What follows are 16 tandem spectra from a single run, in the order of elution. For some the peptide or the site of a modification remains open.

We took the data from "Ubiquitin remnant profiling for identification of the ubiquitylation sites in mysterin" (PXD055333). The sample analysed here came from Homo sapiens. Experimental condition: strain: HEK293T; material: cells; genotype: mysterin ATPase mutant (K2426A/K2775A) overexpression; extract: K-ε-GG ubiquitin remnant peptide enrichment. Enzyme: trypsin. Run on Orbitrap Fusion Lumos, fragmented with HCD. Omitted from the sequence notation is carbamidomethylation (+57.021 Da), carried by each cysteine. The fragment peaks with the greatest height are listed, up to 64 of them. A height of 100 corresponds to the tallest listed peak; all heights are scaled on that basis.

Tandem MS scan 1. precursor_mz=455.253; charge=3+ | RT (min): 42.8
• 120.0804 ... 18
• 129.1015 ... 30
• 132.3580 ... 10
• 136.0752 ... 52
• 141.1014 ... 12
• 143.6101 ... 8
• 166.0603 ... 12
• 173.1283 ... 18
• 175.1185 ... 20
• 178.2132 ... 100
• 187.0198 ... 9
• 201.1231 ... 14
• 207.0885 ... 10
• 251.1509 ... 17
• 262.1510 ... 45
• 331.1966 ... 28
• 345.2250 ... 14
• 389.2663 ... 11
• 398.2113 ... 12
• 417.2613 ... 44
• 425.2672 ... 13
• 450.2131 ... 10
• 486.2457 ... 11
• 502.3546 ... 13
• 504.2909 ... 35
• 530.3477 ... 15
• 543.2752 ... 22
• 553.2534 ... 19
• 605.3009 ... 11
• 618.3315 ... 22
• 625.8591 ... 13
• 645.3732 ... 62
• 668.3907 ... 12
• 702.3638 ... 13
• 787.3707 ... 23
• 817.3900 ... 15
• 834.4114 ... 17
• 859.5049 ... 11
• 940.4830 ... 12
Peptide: RFLLDTNK[GG]SR
Confidence: confident, 99%
Backbone bonds with an ion: 7 of 9
Identified fragments: F immonium (120.0804); y1 (175.1185); y2 (262.1510); a3 (389.2663); b3 (417.2613); a4 (502.3546); y3 (504.2909); b4 (530.3477); y4 (618.3315); b5 (645.3732); y5-17 (702.3638); y6-17 (817.3900); y6 (834.4114)

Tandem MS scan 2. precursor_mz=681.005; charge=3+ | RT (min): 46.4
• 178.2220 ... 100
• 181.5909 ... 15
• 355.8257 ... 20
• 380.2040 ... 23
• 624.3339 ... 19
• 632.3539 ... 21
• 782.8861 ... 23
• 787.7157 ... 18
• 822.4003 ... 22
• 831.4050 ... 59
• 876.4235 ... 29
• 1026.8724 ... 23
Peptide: HK[GG]PHDVISHEDGTLWR
Confidence: probable, 90%
Backbone bonds with an ion: 4 of 15
Identified fragments: b2 (380.2040); y5 (632.3539); y13^2 (782.8861); y14-18^2 (822.4003); y14^2 (831.4050); y7 (876.4235)

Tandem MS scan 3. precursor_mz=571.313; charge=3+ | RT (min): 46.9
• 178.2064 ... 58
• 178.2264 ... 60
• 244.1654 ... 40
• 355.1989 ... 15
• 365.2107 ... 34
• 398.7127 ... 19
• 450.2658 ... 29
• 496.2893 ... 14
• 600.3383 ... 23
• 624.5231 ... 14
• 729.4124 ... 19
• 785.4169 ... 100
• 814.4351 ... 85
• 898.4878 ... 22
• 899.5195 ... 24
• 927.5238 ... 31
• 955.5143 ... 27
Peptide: RPK[GG]NFGIGQDIQPK
Confidence: probable, 90%
Backbone bonds with an ion: 6 of 13
Identified fragments: y2 (244.1654); y3-17 (355.1989); b6-18^2 (398.7127); b3 (496.2893); y5 (600.3383); y7 (785.4169); b6 (814.4351); y8 (898.4878); a7 (899.5195); b7 (927.5238); y9 (955.5143)

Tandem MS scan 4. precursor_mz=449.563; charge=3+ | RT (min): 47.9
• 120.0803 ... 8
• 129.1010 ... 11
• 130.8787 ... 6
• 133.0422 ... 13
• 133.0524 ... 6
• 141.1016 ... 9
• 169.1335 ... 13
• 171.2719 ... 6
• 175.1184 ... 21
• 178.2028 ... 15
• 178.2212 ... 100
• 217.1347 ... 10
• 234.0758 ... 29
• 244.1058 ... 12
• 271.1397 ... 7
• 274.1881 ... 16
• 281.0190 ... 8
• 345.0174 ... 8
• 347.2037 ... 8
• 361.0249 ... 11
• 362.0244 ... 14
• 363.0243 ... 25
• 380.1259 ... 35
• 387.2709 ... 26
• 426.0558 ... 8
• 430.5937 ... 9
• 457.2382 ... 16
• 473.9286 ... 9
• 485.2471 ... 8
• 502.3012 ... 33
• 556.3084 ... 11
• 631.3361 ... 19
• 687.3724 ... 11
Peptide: VK[GG]DVCEDLVR
Confidence: confident, 99%
Backbone bonds with an ion: 7 of 9
Identified fragments: C(cam) immonium (133.0422); y1 (175.1184); y2 (274.1881); y3 (387.2709); b3 (457.2382); y4 (502.3012); b4 (556.3084); y5 (631.3361)

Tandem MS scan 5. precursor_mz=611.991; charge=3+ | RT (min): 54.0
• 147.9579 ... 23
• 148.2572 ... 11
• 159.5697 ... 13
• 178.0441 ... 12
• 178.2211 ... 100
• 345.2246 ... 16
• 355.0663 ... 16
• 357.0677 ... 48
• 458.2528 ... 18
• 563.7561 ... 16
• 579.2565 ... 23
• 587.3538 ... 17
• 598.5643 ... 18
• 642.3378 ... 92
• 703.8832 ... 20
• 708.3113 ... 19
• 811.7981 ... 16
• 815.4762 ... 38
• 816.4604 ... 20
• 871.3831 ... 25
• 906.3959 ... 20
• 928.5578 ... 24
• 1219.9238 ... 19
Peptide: RYDGSQQALDLK[GG]GLR
Confidence: probable, 90%
Backbone bonds with an ion: 5 of 14
Identified fragments: y3 (345.2246); b5 (579.2565); y4 (587.3538); y6 (815.4762); b8 (906.3959); y7 (928.5578)

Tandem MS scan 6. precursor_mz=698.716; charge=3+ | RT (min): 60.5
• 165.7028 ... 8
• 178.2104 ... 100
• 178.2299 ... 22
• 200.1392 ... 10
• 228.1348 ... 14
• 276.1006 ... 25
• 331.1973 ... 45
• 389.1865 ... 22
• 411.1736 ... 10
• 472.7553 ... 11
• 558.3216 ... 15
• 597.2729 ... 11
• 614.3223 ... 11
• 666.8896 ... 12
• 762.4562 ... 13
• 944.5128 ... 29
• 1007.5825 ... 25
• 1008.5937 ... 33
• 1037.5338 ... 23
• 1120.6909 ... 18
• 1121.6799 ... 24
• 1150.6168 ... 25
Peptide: NLLHSLQSSGIGSK[GG]AGVPSK
Confidence: probable, 90%
Backbone bonds with an ion: 5 of 19
Identified fragments: a2 (200.1392); b2 (228.1348); y3 (331.1973); y9^2 (472.7553); y6 (558.3216); y9 (944.5128); b10 (1037.5338); b11 (1150.6168)

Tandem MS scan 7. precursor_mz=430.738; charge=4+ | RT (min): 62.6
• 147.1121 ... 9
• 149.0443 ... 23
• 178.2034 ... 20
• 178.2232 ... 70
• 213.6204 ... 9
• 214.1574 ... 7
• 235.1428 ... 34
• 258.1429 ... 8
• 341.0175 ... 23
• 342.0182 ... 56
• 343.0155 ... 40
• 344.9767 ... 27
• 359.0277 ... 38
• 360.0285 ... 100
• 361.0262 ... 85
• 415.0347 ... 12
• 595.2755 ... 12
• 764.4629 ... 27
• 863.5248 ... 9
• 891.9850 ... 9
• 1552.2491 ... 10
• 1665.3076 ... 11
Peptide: KESYSVYVYK[GG]VLK
Confidence: probable, 85%
Other candidates: KESYSVYVYKVLK[GG] - unlikely, 5%
Backbone bonds with an ion: 5 of 12
Identified fragments, taking the likeliest candidate: y1 (147.1121); b2 (258.1429); b5 (595.2755); y5 (764.4629); y6 (863.5248)

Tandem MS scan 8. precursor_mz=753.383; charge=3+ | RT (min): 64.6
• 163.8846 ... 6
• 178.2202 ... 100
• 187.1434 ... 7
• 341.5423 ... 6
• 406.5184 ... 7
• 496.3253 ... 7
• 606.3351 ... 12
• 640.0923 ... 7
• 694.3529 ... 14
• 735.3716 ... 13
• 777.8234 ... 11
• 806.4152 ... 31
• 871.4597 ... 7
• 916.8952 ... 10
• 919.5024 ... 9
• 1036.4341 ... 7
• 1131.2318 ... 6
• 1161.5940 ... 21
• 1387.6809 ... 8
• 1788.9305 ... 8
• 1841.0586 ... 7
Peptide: IQK[GG]AQGMPEGGGALAEGFQVR
Confidence: probable, 90%
Backbone bonds with an ion: 6 of 20
Identified fragments: y5 (606.3351); y14^2 (694.3529); y6 (735.3716); y7 (806.4152); b7 (871.4597); y8 (919.5024); y12 (1161.5940); y14 (1387.6809)

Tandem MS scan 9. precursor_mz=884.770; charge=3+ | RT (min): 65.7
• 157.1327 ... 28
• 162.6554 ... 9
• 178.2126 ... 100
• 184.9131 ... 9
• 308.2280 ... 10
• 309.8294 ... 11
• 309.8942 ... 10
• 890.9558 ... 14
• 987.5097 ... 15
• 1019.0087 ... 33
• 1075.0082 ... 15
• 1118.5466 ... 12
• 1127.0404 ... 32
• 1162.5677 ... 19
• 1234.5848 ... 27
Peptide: AIGSASEGAQSSLQEVYHK[GG]SM[Oxidation]TLK
Confidence: possible, 40%
Other candidates: AIGSASEGAQSSLQEVYHKSM[Oxidation]TLK[GG] - unlikely, 15%
Identified fragments, taking the likeliest candidate: a2 (157.1327); y14^2 (890.9558); y17^2 (1019.0087); y18-17^2 (1075.0082); y19-17^2 (1118.5466); y19^2 (1127.0404); y20^2 (1162.5677); y22^2 (1234.5848)

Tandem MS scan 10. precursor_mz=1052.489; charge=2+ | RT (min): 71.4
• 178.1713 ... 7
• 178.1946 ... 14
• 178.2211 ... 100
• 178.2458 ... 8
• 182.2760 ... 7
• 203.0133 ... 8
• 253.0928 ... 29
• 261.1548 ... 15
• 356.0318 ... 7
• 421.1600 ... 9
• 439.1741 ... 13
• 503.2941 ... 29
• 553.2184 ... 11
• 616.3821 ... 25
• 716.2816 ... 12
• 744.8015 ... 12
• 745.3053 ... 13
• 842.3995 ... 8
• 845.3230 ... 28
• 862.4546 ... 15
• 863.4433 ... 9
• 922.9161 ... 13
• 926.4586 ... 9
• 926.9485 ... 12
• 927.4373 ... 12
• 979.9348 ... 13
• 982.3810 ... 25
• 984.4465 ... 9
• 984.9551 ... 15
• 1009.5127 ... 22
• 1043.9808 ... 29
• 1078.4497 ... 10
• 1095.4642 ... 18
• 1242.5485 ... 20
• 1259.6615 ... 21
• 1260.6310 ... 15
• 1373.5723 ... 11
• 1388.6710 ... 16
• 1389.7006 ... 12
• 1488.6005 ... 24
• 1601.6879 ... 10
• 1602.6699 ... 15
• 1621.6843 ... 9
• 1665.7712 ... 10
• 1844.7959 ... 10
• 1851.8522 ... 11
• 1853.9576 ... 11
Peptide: HDWNYEHLFMDIK[GG]NK
Confidence: probable, 95%
Backbone bonds with an ion: 12 of 14
Identified fragments: b2 (253.0928); y2 (261.1548); b3-18 (421.1600); b3 (439.1741); y3 (503.2941); b4 (553.2184); y4 (616.3821); b5 (716.2816); b11^2 (744.8015); b11^2+i (745.3053); b6 (845.3230); y6 (862.4546); y13^2 (926.4586); b7 (982.3810); y7 (1009.5127); precursor-17^2 (1043.9808); b8-17 (1078.4497); b8 (1095.4642); b9 (1242.5485); y9 (1259.6615); b10 (1373.5723); b11 (1488.6005); b12 (1601.6879)

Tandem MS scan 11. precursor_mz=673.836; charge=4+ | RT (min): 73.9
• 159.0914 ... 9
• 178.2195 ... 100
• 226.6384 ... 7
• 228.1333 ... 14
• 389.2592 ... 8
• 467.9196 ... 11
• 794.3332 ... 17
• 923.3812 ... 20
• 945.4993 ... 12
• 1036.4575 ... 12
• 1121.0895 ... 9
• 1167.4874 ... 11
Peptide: LNVTEQEKIDK[GG]LMIEMDGTENK
Confidence: unlikely, 30%
Other candidates: LNVTEQEK[GG]IDKLMIEMDGTENK - unlikely, 30%
Identified fragments, taking the likeliest candidate: b2 (228.1333); y7 (794.3332); y8 (923.3812); y9 (1036.4575); y10 (1167.4874)

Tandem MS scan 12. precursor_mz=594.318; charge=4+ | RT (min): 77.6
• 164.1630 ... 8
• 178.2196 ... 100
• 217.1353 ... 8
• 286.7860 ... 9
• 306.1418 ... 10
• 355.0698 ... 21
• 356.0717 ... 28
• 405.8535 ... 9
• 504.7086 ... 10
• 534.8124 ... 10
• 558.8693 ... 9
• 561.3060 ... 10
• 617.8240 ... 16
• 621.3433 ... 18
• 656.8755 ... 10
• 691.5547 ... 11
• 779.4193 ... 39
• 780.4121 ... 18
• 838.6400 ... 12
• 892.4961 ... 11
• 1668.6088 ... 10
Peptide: KNLHVIDLDDATFLSAK[GG]FGR
Confidence: possible, 60%
Identified fragments: b11^2 (617.8240); y4 (621.3433); y6 (779.4193); y7 (892.4961)

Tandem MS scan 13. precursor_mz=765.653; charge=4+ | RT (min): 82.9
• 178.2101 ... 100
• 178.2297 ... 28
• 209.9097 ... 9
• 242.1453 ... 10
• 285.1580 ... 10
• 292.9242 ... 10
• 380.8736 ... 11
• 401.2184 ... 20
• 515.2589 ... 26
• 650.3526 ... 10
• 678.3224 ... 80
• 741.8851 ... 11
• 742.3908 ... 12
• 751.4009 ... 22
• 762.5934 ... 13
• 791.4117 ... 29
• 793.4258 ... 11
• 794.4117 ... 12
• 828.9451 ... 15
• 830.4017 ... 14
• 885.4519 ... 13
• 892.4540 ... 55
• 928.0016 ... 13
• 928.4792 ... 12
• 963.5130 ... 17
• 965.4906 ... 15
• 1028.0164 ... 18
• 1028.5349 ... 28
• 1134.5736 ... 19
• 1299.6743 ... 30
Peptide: KIEQDTDTK[GG]ITISPLQELTLYNPER
Confidence: possible, 60%
Other candidates: K[GG]IEQDTDTKITISPLQELTLYNPER - unlikely, 30%
Identified fragments, taking the likeliest candidate: y3 (401.2184); y4 (515.2589); y5 (678.3224); b12-18^2 (741.8851); b12-17^2 (742.3908); y6 (791.4117); b13^2 (794.4117); b7 (830.4017); y7 (892.4540); b16^2 (963.5130); b17^2 (1028.0164); y9 (1134.5736)

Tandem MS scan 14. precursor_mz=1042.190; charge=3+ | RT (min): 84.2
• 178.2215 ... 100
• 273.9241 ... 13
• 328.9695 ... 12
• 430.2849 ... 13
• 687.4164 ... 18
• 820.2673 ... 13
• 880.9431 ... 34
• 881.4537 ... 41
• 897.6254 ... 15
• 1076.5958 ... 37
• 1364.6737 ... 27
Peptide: FYTK[GG]WNPEALPSNTGEVNFQSGIIAAR
Confidence: possible, 60%
Identified fragments: y4 (430.2849); y7 (687.4164); y17^2 (880.9431); y10 (1076.5958); b10 (1364.6737)

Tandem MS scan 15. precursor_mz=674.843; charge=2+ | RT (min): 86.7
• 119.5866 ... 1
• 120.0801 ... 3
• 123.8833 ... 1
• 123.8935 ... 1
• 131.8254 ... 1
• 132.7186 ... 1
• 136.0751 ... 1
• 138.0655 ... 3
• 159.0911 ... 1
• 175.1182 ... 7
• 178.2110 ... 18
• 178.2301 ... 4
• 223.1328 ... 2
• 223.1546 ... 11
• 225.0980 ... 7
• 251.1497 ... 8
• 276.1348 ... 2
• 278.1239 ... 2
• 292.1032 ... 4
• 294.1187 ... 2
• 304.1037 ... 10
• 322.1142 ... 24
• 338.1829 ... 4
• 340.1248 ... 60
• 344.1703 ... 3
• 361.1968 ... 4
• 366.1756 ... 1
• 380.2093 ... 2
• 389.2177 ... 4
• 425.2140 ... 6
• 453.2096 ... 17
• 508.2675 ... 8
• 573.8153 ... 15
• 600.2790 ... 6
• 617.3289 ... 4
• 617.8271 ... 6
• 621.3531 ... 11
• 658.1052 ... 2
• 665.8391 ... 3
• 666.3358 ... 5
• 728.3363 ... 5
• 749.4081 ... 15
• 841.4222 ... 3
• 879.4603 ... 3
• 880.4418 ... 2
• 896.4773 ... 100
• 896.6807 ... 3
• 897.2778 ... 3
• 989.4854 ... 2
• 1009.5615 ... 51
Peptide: DSHIFQLFWR
Confidence: confident, 99%
Backbone bonds with an ion: 9 of 9
Identified fragments: F immonium (120.0801); W immonium (159.0911); y1 (175.1182); int. HI-28 (223.1546); int. SH (225.0980); int. HI (251.1497); int. FQ (276.1348); b3-18 (322.1142); int. SHI (338.1829); b3 (340.1248); y2-17 (344.1703); y2 (361.1968); int. IFQ (389.2177); a4 (425.2140); b4 (453.2096); y3 (508.2675); y8^2 (573.8153); b5 (600.2790); y9^2 (617.3289); y9^2+i (617.8271); y4 (621.3531); precursor-18^2 (665.8391); precursor-17^2 (666.3358); b6 (728.3363); y5 (749.4081); b7 (841.4222); y6-17 (879.4603); y6 (896.4773); y7 (1009.5615)

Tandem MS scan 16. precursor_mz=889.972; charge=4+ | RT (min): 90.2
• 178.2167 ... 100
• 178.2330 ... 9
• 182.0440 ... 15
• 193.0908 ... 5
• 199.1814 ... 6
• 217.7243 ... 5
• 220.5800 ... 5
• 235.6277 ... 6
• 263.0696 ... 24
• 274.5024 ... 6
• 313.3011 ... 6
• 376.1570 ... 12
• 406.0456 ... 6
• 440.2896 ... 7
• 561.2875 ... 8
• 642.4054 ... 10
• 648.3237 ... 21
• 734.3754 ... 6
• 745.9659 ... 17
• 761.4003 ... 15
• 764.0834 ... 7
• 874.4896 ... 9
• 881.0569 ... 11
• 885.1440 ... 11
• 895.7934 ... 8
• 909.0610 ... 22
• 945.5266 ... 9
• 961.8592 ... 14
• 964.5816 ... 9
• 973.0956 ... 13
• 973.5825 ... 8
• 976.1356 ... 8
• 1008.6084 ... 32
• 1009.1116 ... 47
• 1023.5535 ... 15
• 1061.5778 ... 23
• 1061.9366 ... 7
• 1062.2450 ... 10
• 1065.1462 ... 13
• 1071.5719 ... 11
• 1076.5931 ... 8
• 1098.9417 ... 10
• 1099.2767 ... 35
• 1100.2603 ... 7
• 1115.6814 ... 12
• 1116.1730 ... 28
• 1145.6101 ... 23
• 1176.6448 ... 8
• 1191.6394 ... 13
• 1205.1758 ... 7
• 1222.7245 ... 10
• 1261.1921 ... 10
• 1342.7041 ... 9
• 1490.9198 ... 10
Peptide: DM[Oxidation]LLANPHELSLLK[GG]ERNPPLAEALLSGDLEK
Confidence: probable, 90%
Backbone bonds with an ion: 10 of 30
Identified fragments: b2 (263.0696); b3 (376.1570); y5 (561.2875); y6 (648.3237); y7 (761.4003); y8 (874.4896); y9 (945.5266); y25^3 (961.8592); y27^3 (1023.5535); y29^3 (1098.9417); y29^3+i (1099.2767); y11 (1145.6101)